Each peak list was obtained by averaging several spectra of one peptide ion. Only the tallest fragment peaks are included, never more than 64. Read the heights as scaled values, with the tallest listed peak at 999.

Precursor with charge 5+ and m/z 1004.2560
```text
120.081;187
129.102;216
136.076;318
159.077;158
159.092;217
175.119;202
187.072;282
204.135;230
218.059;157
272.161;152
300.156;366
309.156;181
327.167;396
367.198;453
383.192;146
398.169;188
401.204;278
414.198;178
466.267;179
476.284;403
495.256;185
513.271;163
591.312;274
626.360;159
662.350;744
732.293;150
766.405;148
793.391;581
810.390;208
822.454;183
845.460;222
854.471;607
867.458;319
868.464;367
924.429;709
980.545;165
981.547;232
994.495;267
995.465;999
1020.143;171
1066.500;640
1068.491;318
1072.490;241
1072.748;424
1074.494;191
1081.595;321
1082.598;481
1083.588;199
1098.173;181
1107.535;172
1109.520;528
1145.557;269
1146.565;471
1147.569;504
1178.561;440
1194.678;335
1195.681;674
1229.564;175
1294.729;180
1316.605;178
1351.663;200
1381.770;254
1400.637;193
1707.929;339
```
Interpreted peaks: 136.076 [immonium Y], 159.077 [a2+], 159.092 [immonium W], 175.119 [y1+], 187.072 [b2+], 272.161 [a3+], 300.156 [b3+], 383.192 [b4-H2O+], 401.204 [b4+], 476.284 [y4+], 591.312 [y5+], 662.350 [y6+], 732.293 [b7+], 793.391 [y7+], 924.429 [y8+], 995.465 [y9+], 1066.500 [y10+], 1109.520 [y20++], 1229.564 [y11+], 1400.637 [y13+]
Best candidate: ADLTGC[Carbamidomethyl]NPGWGC[Carbamidomethyl]EGAINHQLAAYELTHTVTHNQGNYAAMMADTISR - fairly confident
Cleavages seen: 15 of 45 | Order not shown by the fragments: A1-D2, G5-N7, P8-T26, H27-Q33, G34-N35, T43-S45

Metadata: Sample origin: Escherichia coli. Fragmentation = HCD.